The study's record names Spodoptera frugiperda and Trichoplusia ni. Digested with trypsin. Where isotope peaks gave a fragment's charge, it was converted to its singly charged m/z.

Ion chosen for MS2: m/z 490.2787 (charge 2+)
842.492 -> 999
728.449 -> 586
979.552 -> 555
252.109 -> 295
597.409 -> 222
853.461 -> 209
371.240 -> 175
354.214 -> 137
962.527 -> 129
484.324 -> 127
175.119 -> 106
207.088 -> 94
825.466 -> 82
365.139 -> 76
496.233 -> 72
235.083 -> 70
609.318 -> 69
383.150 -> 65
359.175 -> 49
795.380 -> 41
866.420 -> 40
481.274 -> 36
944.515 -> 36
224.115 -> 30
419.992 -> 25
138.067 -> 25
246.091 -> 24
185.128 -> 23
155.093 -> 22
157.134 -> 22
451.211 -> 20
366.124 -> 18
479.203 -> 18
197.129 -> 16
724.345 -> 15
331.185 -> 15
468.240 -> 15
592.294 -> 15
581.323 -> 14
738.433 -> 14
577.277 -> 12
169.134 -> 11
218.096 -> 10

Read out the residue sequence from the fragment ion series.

The precursor ion at m/z 490.2787 carries charge 2+, so its neutral mass is 978.543 Da.

Reading the y ions from the C-terminus, with water plus a proton (19.018) as the start:
y1 175.119: +156.101 = R
y3 371.240: +196.121 = maybe P + V; order not shown
y4 484.324: +113.084 = L/I
y5 597.409: +113.085 = L/I
y6 728.449: +131.040 = M
y7 842.492: +114.043 = N
The last y ion falls 137.06 short of MH+, which corresponds to H

From the N-terminus, the b series, with one proton (1.007) as its origin:
b2 252.109: +251.102 = maybe H + N; order not shown
b3 383.150: +131.041 = M
b4 496.233: +113.083 = L/I
b5 609.318: +113.085 = L/I
Beyond the last b ion, up to the whole peptide (MH+, less water): 352.22 = a gap, not read here

Putting the steps together: HNMLL[196.121]R. This is not a full sequence. Leu and Ile weigh the same, so both are written L.

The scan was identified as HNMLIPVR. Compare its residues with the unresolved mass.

- PV: calculated 196.121, observed 196.121
Whole peptide: calculated 978.543 Da, measured 978.543.

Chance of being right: 99%
Explained peaks: 169.134 is internal-PV-CO; 175.119 is y1; 197.129 is internal-PV; 218.096 is internal-NM-CO; 224.115 is a2; 235.083 is b2-NH3; 246.091 is internal-NM; 252.109 is b2; 354.214 is y3-NH3; 359.175 is internal-NML; 365.139 is b3-H2O; 366.124 is b3-NH3; 371.240 is y3; 383.150 is b3; 468.240 is a4; 479.203 is b4-NH3; 481.274 is prec-H2O++; 484.324 is y4; 496.233 is b4; 581.323 is a5; 592.294 is b5-NH3; 597.409 is y5; 609.318 is b5; 728.449 is y6; 825.466 is y7-NH3; 842.492 is y7; 979.552 is prec